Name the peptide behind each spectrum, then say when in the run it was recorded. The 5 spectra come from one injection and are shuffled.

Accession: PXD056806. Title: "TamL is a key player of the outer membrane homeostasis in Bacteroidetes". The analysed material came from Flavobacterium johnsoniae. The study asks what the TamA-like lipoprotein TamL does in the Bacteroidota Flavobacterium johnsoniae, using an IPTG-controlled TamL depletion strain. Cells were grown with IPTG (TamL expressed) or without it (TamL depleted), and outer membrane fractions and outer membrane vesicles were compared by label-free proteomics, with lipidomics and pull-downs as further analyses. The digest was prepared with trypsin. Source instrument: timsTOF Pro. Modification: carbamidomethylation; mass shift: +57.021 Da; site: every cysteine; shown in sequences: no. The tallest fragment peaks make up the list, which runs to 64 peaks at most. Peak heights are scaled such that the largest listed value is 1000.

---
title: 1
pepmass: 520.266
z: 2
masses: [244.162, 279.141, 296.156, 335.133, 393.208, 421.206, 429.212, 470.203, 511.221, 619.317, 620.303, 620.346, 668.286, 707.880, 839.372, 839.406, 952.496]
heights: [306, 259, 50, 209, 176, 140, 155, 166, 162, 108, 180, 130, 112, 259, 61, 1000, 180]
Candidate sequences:
- SIGYNFNPK (prob. 0.98)
Fragment annotation:
839.41  y7+
244.16  y2+
335.13  int. GYN
952.50  y8+
393.21  a4+
421.21  b4+
619.32  y5+
Recorded at 58.7 min

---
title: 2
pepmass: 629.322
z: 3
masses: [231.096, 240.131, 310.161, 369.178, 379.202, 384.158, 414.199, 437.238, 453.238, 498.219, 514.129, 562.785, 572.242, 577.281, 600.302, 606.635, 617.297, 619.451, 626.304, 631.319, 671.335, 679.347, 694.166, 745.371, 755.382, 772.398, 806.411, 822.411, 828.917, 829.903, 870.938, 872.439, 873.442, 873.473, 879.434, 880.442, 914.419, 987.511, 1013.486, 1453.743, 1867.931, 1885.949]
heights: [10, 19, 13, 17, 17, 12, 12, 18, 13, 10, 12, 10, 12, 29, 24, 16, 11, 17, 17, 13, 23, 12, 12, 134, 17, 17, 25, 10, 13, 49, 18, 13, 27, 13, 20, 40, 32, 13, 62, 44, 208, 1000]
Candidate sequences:
- KTDSPAAENVKPAAEETK (prob. 0.99)
Fragment annotation:
1885.95  p+
745.37  y7+
1013.49  b10+
914.42  b9+
577.28  y5+
600.30  b6+
671.34  b7+
879.43  y17++
437.24  y8++
755.38  b15++
873.47  y8+
828.92  y16++
414.20  b4-H2O+
679.35  y13++
562.79  b11-NH3++
Recorded at 10.8 min

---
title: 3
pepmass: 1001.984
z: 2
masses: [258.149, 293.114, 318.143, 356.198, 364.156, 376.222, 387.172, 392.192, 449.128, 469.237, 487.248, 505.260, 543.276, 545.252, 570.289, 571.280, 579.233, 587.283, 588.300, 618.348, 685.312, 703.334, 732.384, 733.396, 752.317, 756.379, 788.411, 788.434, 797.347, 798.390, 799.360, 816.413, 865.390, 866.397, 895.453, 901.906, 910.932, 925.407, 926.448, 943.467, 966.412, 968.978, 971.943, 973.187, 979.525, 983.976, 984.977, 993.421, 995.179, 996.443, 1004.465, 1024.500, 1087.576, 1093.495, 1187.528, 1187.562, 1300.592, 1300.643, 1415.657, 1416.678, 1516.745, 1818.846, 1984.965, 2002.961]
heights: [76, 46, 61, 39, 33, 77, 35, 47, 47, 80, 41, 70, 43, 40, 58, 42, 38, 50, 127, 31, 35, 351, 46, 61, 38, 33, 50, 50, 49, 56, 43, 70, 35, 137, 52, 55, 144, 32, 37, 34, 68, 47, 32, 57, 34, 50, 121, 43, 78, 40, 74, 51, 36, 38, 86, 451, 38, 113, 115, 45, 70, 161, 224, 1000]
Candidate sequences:
- AISTNTDIYEYNLETQK (prob. 0.99)
Fragment annotation:
2002.96  p+
1187.56  y9+
703.33  b7+
1818.85  y15+
866.40  y14++
588.30  b6+
1415.66  y11+
1300.64  y10+
469.24  b5-H2O+
376.22  y3+
258.15  y2-NH3+
816.41  b8+
1516.75  y12+
505.26  y4+
570.29  b6-H2O+
798.39  b8-H2O+
895.45  y7+
1024.50  y8+
788.41  a8+
732.38  y6+
293.11  int. YE
571.28  b6-NH3+
487.25  b5+
685.31  b7-H2O+
618.35  y5+
Recorded at 56.3 min

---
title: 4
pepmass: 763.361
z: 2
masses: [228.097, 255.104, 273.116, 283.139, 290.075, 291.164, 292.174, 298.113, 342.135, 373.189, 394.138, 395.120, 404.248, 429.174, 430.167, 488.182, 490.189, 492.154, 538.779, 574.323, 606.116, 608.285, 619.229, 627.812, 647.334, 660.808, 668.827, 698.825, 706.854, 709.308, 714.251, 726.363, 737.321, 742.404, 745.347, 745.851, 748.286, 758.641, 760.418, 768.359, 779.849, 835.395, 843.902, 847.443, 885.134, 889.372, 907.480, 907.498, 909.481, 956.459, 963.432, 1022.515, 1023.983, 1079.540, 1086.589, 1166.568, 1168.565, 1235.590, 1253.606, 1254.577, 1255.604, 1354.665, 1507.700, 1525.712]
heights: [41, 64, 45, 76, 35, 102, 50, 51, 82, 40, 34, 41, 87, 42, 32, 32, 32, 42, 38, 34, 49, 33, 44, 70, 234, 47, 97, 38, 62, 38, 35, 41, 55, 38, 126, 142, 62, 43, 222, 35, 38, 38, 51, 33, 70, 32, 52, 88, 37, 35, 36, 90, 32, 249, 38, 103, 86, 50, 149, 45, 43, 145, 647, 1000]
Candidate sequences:
- NGTSSGN[Deamidated]FLNELSGK (prob. 0.99)
Fragment annotation:
1525.71  p+
1079.54  y10+
647.33  y6+
760.42  y7+
1253.61  y12+
1354.67  y13+
1166.57  y11+
291.16  y3+
668.83  y13-H2O++
1022.52  y9+
404.25  y4+
342.14  b4-H2O+
255.10  b3-H2O+
748.29  b8-H2O+
907.48  y8+
1235.59  y12-H2O+
273.12  b3+
619.23  b7+
429.17  b5-H2O+
742.40  y7-H2O+
Recorded at 60.4 min

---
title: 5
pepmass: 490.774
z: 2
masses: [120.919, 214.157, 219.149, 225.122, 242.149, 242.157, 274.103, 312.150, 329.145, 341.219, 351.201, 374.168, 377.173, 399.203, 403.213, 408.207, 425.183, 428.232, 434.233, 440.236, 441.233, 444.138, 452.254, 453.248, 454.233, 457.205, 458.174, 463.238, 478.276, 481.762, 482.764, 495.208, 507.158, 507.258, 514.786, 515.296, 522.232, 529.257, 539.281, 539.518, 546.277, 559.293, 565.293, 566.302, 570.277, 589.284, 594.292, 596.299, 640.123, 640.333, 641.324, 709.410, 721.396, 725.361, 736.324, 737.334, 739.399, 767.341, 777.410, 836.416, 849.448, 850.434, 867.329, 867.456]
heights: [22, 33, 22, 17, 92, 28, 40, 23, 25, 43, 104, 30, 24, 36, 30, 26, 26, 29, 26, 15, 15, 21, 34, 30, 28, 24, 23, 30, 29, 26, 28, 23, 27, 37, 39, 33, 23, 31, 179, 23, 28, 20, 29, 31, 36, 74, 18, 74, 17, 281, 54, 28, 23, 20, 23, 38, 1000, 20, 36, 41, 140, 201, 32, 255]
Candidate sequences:
- IQVTSTGFK (prob. 0.99)
Fragment annotation:
739.40  y7+
640.33  y6+
867.46  y8+
850.43  y8-NH3+
539.28  y5+
849.45  y8-H2O+
351.20  y3+
242.15  b2+
341.22  b3+
452.25  y4+
214.16  a2+
434.23  y8++
481.76  p-H2O++
312.15  y6-NH3++
721.40  y7-H2O+
225.12  b2-NH3+
Recorded at 32.9 min